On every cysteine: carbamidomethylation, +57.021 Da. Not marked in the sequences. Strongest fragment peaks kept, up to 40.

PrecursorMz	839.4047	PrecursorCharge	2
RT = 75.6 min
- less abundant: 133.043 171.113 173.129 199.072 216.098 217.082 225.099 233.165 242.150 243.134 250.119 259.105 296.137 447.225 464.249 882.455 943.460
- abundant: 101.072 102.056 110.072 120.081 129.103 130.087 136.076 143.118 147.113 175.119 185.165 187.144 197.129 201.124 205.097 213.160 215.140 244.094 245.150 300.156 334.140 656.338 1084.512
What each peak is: y1 +K at 147.113, y6 at 882.455, y8 +SD at 1084.512, b2 +FG at 205.097, b3 +E at 334.140, b4 +L at 447.225, y1-H2O at 129.103, y1-NH3 at 130.087, internal GEL at 300.156, immonium E at 102.056, immonium F at 120.081, immonium C(cam) at 133.043
Rank 1: FGELFSDFCSK(gg)VK
Probability correct: 98%
Share of listed intensity explained: 39%
Protein: Mediator of RNA polymerase II transcription subunit 12 (MED12, Q93074)

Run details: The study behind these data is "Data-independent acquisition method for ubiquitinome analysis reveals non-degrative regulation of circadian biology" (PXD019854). The sample was sourced from Homo sapiens. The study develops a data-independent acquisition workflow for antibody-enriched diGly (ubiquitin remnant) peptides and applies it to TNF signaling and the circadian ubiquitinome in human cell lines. Sample conditions: strain: U2OS; material: cells; treatment: MG132 (proteasome inhibitor); dose: 10 µM; time: 4 h; medium: DMEM with 10% fetal bovine serum; extract: diGly (K-ε-GG) antibody enrichment; fraction: pool P1. The peptides come from proteins digested with trypsin. Tandem mass spectra were obtained on Q Exactive by means of HCD fragmentation.